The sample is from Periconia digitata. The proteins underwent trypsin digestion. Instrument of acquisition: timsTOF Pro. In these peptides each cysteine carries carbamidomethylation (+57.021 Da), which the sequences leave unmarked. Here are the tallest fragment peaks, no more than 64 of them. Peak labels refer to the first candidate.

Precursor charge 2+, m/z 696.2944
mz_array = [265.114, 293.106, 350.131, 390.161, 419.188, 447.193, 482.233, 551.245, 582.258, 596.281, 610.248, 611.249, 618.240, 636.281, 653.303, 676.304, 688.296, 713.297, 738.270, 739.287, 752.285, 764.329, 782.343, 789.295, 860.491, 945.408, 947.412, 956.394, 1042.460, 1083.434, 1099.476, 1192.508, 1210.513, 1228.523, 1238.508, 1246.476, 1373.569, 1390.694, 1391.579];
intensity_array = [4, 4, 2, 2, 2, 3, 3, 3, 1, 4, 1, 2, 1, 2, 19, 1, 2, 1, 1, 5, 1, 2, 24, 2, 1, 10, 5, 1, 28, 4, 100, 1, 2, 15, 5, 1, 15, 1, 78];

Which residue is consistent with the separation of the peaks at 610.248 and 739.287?
The spacing comes out at 129.039. That corresponds to glutamate (E), residue mass 129.043.

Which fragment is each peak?
596.281 y5+; 653.303 y6+ +G; 782.343 y7+ +E; 945.408 y8+ +Y; 1042.460 y9+ +P; 1099.476 y10+ +G; 1228.523 y11+ +E; 350.131 b3+ +YEG; 610.248 b5+ +PY; 739.287 b6+ +E; 636.281 y6-NH3+; 764.329 y7-H2O+; 1210.513 y11-H2O+; 265.114 a2+; 1391.579 prec+; 390.161 int(PYE)

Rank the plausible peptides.
YEGPYEGNGMFK, probability 0.99

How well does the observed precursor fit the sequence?
Calc. m/z 696.3005, error -8.7 ppm.

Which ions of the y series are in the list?
y5, y6, y7, y8, y9, y10 and y11.

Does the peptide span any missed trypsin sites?
There are none.

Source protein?
NAD(P)-binding protein (PDIGIT_LOCUS2719, A0A9W4XR56), residues 4 to 15.